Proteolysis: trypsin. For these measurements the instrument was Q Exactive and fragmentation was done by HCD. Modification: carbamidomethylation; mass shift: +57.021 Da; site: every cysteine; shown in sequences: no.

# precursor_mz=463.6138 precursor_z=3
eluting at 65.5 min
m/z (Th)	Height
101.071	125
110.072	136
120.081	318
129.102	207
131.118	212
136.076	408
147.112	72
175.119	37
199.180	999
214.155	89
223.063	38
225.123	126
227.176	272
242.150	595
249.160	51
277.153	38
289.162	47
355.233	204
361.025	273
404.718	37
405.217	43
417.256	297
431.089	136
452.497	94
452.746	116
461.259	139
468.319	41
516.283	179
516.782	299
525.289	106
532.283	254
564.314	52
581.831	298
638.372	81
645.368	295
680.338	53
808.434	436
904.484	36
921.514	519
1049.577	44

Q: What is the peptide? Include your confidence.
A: LLLQLYLDNRK
How sure: 0.99

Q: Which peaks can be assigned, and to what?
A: 199.180 a2; 242.150 internal LQ; 921.514 y7; 808.434 y6; 136.076 immonium Y; 516.782 y8-NH3++; 581.831 y9++; 417.256 y3; 645.368 y5; 227.176 b2; 532.283 y4; 129.102 y1-H2O; 355.233 internal LLQ; 516.283 y8-H2O++; 461.259 y7++; 101.071 immonium Q; 452.746 y7-NH3++; 525.289 y8++; 214.155 internal LQ-CO; 638.372 y10++; 147.112 y1; 249.160 internal LY-CO; 1049.577 y8; 468.319 b4; 277.153 internal LY; 404.718 y6++; 904.484 y7-NH3

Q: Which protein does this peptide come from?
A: COMM domain-containing protein 2 (Commd2, Q8BXC6), residues 98 to 108.

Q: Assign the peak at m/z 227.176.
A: The ion b2 gives the peak at m/z 227.176; it corresponds to the first 2 residues (LL), charge 1+.